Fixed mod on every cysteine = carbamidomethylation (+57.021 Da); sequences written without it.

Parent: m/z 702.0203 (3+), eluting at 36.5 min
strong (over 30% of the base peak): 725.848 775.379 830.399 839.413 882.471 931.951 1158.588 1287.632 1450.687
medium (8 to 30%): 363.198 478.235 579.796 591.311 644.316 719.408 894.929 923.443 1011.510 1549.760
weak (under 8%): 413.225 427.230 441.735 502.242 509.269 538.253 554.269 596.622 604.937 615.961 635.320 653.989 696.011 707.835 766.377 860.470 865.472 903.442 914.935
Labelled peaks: y3 (363.20) | b5 (427.23) | y7^2 (441.74) | y9^2 (579.80) | y5 (591.31) | y10^2 (644.32) | p-H2O^3 (696.01) | y6 (719.41) | y11^2 (725.85) | y12-H2O^2 (766.38) | y12^2 (775.38) | y13-H2O^2 (830.40) | y13^2 (839.41) | y7 (882.47) | y14-NH3^2 (894.93) | y14^2 (903.44) | b16^2 (914.94) | y15-NH3^2 (923.44) | y15^2 (931.95) | y8 (1011.51) | y9 (1158.59) | y10 (1287.63) | y11 (1450.69) | y12 (1549.76)
Peptide: AGLGQQVYEFEYKIDSTR - confident
PTMs: none; Chemical formula: C94H142N24O31; Share of listed intensity explained: 92%; Cleavages seen: 13 of 17; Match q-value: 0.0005; Precursor neutral mass: 2103.039 Da; Residues the ladder does not order: A1-L3, I14-D15, T17-R18

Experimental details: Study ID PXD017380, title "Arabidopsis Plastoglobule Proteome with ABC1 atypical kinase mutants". The origin of the sample is Arabidopsis thaliana. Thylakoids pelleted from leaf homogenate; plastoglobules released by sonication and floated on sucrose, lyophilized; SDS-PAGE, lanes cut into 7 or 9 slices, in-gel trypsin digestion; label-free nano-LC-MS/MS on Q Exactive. Sample conditions: strain: Col-0; time: 2.5 weeks growth; medium: soil, 16 hour photoperiod. Peptides were produced with trypsin as the protease. Which instrument? Q Exactive.